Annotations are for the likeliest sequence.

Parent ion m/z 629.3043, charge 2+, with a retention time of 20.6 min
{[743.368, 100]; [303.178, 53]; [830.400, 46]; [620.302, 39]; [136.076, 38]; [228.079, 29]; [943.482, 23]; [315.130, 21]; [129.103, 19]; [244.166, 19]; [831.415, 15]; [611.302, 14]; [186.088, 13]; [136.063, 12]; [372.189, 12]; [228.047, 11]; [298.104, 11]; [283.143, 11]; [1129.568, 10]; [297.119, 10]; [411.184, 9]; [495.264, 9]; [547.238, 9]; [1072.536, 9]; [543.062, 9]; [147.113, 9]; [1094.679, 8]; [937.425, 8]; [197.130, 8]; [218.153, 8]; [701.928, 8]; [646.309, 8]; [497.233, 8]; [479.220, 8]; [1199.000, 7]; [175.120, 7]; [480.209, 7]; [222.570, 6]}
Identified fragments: 175.12 (y1 +R) | 303.18 (y2 +Q) | 547.24 (y4 +ED) | 646.31 (y5 +V) | 743.37 (y6 +P) | 372.19 (y6++) | 830.40 (y7 +S) | 943.48 (y8 +L) | 1072.54 (y9 +E) | 1129.57 (y10 +G) | 186.09 (b2 +QG) | 315.13 (b3 +E) | 297.12 (b3-H2O) | 298.10 (b3-NH3) | 411.18 (b4-NH3) | 497.23 (b5-H2O) | 937.43 (b9-H2O) | 620.30 (precursor-H2O++) | 197.13 (int. PV)
Interpretation: QGELSPVEDQR (confidence 0.99)
Modifications: none | Molecular formula: C51H84N16O21 | Calculated mass: 1256.5997 Da | Share of listed intensity explained: 62% | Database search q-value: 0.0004 | Protein's organism: Homo sapiens | Residues the ladder does not order: E8-D9

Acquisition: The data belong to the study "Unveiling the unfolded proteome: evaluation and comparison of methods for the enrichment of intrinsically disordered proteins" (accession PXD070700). Taxonomy: Homo sapiens. The sample: strain: MDA-MB-231; material: cells; health: breast adenocarcinoma; medium: DMEM with 10% fetal bovine serum; extract: perchloric acid extraction (5%). Peptides were produced with trypsin as the protease. Acquisition: HCD on Orbitrap Exploris 240.